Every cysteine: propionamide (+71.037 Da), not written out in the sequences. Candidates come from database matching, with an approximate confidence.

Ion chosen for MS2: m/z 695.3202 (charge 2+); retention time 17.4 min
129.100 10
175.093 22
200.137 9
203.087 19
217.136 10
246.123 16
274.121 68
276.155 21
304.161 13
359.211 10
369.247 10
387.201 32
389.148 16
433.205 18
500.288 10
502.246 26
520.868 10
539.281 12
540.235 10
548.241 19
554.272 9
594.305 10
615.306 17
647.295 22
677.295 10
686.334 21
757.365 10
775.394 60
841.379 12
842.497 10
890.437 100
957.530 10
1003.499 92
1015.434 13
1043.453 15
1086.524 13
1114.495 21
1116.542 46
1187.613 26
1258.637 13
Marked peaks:
276.155  y2
686.334  y6
757.365  y7
274.121  b2
389.148  b3
841.379  b7
1043.453  b9
1114.495  b10
246.123  a2
Leading candidate: VCDLMAHMAAKE (very strong, 99%)
Modified residues: only the fixed ones
Elemental formula: C57H96N16O18S3
Precursor error: +0.6 ppm
Bonds covered: 7 of 11
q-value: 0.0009
Stretches of unproven order: V1-C2, L4-M5, M8-A9, K11-E12

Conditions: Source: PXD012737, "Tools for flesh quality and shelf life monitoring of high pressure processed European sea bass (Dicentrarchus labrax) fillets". Taxonomy: Dicentrarchus labrax. Experimental condition: run type: pooled QC. The proteins underwent trypsin digestion. The instrument in this experiment was TripleTOF 5600.